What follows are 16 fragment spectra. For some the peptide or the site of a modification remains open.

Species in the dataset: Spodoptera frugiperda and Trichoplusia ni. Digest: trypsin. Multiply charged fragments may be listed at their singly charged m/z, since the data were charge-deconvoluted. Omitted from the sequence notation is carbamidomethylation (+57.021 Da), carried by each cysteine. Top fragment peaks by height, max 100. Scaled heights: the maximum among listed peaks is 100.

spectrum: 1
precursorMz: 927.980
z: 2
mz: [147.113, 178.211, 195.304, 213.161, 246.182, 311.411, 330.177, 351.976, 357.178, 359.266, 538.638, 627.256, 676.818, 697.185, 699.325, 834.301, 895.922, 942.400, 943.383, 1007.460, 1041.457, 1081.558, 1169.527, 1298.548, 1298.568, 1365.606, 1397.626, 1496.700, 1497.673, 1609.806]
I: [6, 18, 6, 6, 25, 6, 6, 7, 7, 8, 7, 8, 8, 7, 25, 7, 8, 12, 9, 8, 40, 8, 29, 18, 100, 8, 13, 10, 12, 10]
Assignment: N(deam)SDRPQNEVQEVVLVK
Probability correct: 60%
Close rivals: NSDRPQN(deam)EVQEVVLVK, probability 25%; NSDRPQ(deam)NEVQEVVLVK, probability 5%
Protein's organism: Trichoplusia ni
Fragment matches, taking the likeliest candidate:
- 147.113: y1
- 213.161: internal-VL
- 246.182: y2
- 357.178: internal-EVQ
- 359.266: y3
- 699.325: b12(2+)
- 942.400: b8
- 1041.457: b9
- 1169.527: b10
- 1298.568: b11
- 1397.626: b12
- 1496.700: b13
- 1609.806: b14

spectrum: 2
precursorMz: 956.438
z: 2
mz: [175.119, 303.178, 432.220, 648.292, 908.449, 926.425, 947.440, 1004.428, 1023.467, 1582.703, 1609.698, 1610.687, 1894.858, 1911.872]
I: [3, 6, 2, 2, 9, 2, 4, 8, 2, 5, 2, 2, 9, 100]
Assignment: LSEGETLHDFISEEQR with a sodium ion in place of a proton (+21.982 Da) (unlocalised)
Probability correct: 40%
Close rivals: other, probability 60%
Fragment matches:
- 175.119: y1
- 303.178: y2
- 432.220: y3
- 648.292: y5
- 908.449: y7
- 947.440: precursor-18(2+)
- 1004.428: b9
- 1023.467: y8
- 1582.703: y13
- 1609.698: b14
- 1911.872: precursor

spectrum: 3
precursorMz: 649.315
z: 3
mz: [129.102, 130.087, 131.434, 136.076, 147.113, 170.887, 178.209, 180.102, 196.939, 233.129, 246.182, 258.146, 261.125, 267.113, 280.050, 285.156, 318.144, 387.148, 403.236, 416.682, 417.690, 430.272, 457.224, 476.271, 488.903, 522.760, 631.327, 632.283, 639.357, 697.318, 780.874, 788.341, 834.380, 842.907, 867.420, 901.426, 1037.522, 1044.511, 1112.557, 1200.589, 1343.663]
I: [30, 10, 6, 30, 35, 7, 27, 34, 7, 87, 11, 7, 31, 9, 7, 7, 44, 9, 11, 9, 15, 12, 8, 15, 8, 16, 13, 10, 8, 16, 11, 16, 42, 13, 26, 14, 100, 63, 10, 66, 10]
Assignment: IM(ox)FGHGEIPLHDNYGTK at M+1
Probability correct: 90%
Elemental formula: C87H129N23O26S; Protein's organism: Trichoplusia ni
Fragment matches:
- 129.102: y1-18
- 130.087: y1-17
- 136.076: immonium Y
- 147.113: y1
- 233.129: a2
- 261.125: b2
- 417.690: y7(2+)
- 522.760: y9(2+)
- 697.318: y6
- 788.341: b7
- 834.380: y7
- 842.907: y15(2+)
- 901.426: b8
- 1044.511: y9
- 1343.663: y12

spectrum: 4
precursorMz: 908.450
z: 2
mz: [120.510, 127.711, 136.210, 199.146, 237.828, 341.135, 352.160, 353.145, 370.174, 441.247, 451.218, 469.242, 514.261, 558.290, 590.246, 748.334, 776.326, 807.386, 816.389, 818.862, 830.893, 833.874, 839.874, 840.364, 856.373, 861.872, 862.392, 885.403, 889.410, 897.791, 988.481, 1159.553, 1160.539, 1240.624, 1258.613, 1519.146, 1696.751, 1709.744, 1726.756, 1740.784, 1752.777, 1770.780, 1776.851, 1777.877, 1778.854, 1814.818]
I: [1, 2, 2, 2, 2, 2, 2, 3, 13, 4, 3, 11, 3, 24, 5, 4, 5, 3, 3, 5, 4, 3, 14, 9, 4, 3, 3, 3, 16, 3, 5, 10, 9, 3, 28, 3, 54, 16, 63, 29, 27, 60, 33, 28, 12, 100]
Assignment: EWHHWLVGNVPGTNVA
Probability correct: 90%
Elemental formula: C84H118N24O22; Protein's organism: Trichoplusia ni
Fragment matches:
- 558.290: y6
- 590.246: b4
- 748.334: a5
- 776.326: b5
- 889.410: b6
- 988.481: b7
- 1159.553: b9
- 1258.613: b10

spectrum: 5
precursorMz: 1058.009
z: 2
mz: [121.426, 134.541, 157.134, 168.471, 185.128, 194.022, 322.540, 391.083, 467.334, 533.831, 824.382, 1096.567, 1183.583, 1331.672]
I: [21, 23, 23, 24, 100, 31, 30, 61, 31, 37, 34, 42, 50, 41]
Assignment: ALVEN(deam)GAEFSDSFMTNLLR
Probability correct: 60%
Close rivals: other, probability 40%
Fragment matches:
- 157.134: a2
- 185.128: b2
- 1096.567: y9
- 1183.583: y10

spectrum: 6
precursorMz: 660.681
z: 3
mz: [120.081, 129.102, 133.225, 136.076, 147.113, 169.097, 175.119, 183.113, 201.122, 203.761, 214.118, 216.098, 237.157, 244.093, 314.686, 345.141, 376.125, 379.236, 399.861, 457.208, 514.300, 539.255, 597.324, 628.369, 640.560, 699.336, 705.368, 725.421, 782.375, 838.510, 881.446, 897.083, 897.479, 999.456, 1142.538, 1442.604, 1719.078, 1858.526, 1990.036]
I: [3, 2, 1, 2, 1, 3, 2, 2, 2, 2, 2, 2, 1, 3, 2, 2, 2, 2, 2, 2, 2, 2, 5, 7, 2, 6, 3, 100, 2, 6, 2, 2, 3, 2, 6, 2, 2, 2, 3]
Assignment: VNGGELEVTNELPPALAEK
Probability correct: 90%
Elemental formula: C86H142N22O31; Protein's organism: Trichoplusia ni
Fragment matches:
- 129.102: y1-18
- 147.113: y1
- 169.097: internal-PA
- 214.118: b2
- 216.098: internal-TN
- 244.093: internal-NE
- 314.686: y6(2+)
- 345.141: internal-TNE
- 379.236: internal-LPPA
- 457.208: b5
- 628.369: y6
- 699.336: b7
- 725.421: y7
- 838.510: y8
- 881.446: b9-18
- 1142.538: b11

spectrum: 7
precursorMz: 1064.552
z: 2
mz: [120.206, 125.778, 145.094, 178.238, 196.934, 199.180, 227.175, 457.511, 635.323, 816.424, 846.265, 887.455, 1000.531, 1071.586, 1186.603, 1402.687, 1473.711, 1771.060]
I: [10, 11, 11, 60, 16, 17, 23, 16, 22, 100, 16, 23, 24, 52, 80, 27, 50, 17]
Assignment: LLLWEASEN(deam)ALAPLTSDQR
Probability correct: 90%
Elemental formula: C94H150N24O32; Protein's organism: Trichoplusia ni
Fragment matches:
- 199.180: a2
- 227.175: b2
- 816.424: y7
- 887.455: y8
- 1000.531: y9
- 1071.586: y10
- 1186.603: y11
- 1402.687: y13
- 1473.711: y14

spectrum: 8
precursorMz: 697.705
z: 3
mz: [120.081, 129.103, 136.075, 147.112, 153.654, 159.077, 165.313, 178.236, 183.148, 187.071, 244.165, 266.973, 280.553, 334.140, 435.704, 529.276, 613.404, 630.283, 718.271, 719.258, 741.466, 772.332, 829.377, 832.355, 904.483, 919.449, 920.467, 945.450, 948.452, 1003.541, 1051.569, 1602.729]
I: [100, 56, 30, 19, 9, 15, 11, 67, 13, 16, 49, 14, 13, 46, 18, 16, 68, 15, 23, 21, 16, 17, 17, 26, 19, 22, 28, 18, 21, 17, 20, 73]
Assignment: DAFIDKQTPADFQAVAKPK at M+1
Probability correct: 45%
Close rivals: DAFLDKQTPADFQAVAKPK at M+1, probability 45%
Fragment matches, taking the likeliest candidate:
- 120.081: immonium F
- 129.103: y1-18
- 147.112: y1
- 159.077: a2
- 187.071: b2
- 244.165: y2
- 334.140: b3
- 613.404: y6
- 630.283: internal-PADFQA
- 741.466: y7
- 919.449: b8

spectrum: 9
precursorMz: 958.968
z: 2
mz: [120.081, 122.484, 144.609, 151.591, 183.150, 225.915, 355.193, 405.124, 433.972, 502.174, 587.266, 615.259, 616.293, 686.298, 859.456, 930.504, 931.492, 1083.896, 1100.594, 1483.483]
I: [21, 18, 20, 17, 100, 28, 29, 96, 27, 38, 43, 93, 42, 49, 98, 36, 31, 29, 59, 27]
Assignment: CN(-nh3)FPIAMAVAPELFEPK
Probability correct: 40%
Close rivals: other, probability 60%
Fragment matches:
- 120.081: immonium F
- 355.193: y3-18
- 405.124: b3
- 502.174: b4
- 587.266: a5
- 615.259: b5
- 686.298: b6
- 859.456: y7
- 930.504: y8
- 1100.594: y10

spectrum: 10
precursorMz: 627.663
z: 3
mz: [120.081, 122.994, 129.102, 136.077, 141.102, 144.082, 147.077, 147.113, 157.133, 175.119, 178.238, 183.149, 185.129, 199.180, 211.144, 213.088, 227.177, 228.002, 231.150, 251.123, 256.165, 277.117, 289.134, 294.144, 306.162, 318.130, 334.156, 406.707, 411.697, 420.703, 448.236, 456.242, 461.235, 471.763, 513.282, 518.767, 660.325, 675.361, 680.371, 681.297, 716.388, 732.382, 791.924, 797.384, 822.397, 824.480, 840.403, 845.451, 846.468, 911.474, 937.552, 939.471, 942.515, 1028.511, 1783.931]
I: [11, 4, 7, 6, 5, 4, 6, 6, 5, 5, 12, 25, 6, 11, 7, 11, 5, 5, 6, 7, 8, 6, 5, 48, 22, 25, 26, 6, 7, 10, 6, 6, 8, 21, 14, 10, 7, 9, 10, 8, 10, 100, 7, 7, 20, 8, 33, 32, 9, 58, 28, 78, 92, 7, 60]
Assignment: PW(ox)ERPASVPIGQVWSR
Probability correct: 50%
Close rivals: PWERP(ox)ASVPIGQVWSR, probability 10%; P(ox)WERPASVPIGQVWSR, probability 10%; other, probability 30%
Fragment matches, taking the likeliest candidate:
- 175.119: y1
- 183.149: internal-PI-28
- 211.144: internal-PI
- 411.697: b7-18(2+)
- 420.703: b7(2+)
- 448.236: y3
- 461.235: b8-18(2+)
- 471.763: y8(2+)
- 518.767: b9(2+)
- 675.361: y5
- 732.382: y6
- 822.397: b7-18
- 840.403: b7
- 911.474: a8
- 939.471: b8
- 942.515: y8
- 1783.931: y15

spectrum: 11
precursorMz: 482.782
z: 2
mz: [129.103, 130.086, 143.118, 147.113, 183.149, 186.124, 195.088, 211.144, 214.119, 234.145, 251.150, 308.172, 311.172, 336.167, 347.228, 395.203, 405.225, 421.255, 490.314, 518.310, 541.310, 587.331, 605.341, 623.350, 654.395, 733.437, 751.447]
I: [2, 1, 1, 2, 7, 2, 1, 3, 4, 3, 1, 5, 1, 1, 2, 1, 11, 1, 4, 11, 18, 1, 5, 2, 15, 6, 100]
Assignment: (carb)-GIPLGHISK
Probability correct: 85%
Close rivals: other, probability 15%
Elemental formula: C43H73N13O12; Protein's organism: Trichoplusia ni
Fragment matches:
- 129.103: y1-18
- 130.086: y1-17
- 147.113: y1
- 183.149: internal-IP-28
- 186.124: a2
- 195.088: internal-GH
- 211.144: internal-IP
- 214.119: b2
- 234.145: y2
- 251.150: internal-HI
- 308.172: internal-LGH
- 311.172: b3
- 347.228: y3
- 395.203: internal-GHIS
- 405.225: internal-PLGH
- 421.255: internal-LGHI
- 518.310: internal-PLGHI
- 541.310: y5
- 605.341: internal-PLGHIS
- 654.395: y6
- 733.437: y7-18
- 751.447: y7

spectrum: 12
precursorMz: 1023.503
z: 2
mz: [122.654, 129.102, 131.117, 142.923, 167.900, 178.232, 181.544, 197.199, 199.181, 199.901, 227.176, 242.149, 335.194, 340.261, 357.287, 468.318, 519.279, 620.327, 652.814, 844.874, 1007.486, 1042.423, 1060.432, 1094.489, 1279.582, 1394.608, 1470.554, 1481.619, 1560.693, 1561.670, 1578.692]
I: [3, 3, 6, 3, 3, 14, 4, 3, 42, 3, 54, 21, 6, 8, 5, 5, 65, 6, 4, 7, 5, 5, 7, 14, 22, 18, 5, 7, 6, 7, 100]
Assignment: LILQPSN(deam)GQSSDNATPSTSK
Probability correct: 99%
Elemental formula: C84H140N24O35; Protein's organism: Trichoplusia ni
Fragment matches:
- 129.102: y1-18
- 199.181: a2
- 227.176: b2
- 242.149: internal-LQ
- 335.194: y3
- 340.261: b3
- 468.318: b4
- 519.279: y5
- 620.327: y6
- 844.874: y17-18(2+)
- 1094.489: y11
- 1279.582: y13
- 1394.608: y14
- 1560.693: y16-18
- 1561.670: y16-17
- 1578.692: y16

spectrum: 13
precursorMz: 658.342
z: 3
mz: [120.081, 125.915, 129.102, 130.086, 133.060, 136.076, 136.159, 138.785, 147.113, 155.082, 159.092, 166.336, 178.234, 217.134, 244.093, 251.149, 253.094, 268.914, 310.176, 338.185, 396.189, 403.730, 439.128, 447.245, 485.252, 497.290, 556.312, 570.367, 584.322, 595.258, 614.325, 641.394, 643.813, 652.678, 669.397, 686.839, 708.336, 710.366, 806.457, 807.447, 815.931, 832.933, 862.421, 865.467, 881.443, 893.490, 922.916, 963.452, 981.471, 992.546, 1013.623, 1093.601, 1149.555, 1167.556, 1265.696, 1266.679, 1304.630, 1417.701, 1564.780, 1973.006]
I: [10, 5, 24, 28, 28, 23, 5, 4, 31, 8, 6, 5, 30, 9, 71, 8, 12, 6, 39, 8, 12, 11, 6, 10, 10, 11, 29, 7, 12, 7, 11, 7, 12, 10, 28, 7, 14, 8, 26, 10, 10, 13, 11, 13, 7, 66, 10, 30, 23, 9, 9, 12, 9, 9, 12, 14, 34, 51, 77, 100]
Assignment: N(deam)QVDHLTATVSHLFVYK
Probability correct: 95%
Close rivals: NQ(deam)VDHLTATVSHLFVYK, probability 5%
Elemental formula: C90H137N23O27
Fragment matches, taking the likeliest candidate:
- 120.081: immonium F
- 129.102: y1-18
- 130.086: y1-17
- 136.076: immonium Y
- 147.113: y1
- 244.093: b2
- 251.149: internal-HL
- 253.094: internal-DH
- 310.176: y2
- 396.189: b7-18(2+)
- 403.730: y6(2+)
- 447.245: y7(2+)
- 485.252: internal-SHLF
- 497.290: internal-HLFV
- 556.312: y4
- 595.258: b5
- 643.813: b12-18(2+)
- 652.678: precursor-17(3+)
- 669.397: y5
- 708.336: b6
- 806.457: y6
- 815.931: y14(2+)
- 862.421: b8-18
- 865.467: y15(2+)
- 893.490: y7
- 963.452: b9-18
- 981.471: b9
- 992.546: y8
- 1093.601: y9
- 1149.555: b11-18
- 1167.556: b11
- 1265.696: y11
- 1304.630: b12
- 1417.701: b13
- 1564.780: b14
- 1973.006: precursor

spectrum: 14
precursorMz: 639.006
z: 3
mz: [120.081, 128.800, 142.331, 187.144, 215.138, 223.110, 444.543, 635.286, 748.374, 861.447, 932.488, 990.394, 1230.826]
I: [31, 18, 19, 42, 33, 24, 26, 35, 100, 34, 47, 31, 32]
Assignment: TLGAQLAEAQALLEEETK
Probability correct: 90%
Elemental formula: C82H139N21O31; Protein's organism: Trichoplusia ni
Fragment matches:
- 187.144: a2
- 215.138: b2
- 635.286: y5
- 748.374: y6
- 861.447: y7
- 932.488: y8

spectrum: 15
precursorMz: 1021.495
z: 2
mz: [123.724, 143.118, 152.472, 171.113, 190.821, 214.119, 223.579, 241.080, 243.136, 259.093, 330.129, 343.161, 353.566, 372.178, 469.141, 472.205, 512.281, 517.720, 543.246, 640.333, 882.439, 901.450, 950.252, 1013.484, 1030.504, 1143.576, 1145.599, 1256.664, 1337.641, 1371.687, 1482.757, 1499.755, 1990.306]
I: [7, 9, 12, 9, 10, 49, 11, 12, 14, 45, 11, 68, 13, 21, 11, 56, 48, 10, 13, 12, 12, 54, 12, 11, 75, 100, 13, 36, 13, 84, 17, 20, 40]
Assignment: (carb)-GLEEAQDILEFNQHLDK
Probability correct: 85%
Close rivals: other, probability 15%
Elemental formula: C88H136N24O32
Fragment matches:
- 214.119: b2
- 241.080: internal-EE-18
- 243.136: internal-LE
- 259.093: internal-EE
- 330.129: internal-EEA
- 343.161: b3
- 372.178: internal-LEE
- 472.205: b4
- 512.281: y4
- 543.246: b5
- 640.333: y5
- 901.450: y7
- 1013.484: y8-17
- 1030.504: y8
- 1143.576: y9
- 1256.664: y10
- 1371.687: y11
- 1499.755: y12

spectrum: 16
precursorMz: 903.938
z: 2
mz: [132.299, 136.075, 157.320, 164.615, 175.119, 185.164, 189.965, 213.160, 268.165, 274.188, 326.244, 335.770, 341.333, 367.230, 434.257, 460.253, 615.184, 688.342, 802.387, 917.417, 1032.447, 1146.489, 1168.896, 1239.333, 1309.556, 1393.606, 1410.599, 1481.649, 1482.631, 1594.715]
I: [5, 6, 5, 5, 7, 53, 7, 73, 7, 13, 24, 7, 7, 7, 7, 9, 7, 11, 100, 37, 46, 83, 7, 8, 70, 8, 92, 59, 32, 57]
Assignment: VIIATYNDDGGPMGEVR
Probability correct: 99%
Elemental formula: C77H123N21O27S
Fragment matches:
- 136.075: immonium Y
- 175.119: y1
- 185.164: a2
- 213.160: b2
- 274.188: y2
- 326.244: b3
- 460.253: y4
- 688.342: y6
- 802.387: y8
- 917.417: y9
- 1032.447: y10
- 1146.489: y11
- 1309.556: y12
- 1410.599: y13
- 1481.649: y14
- 1594.715: y15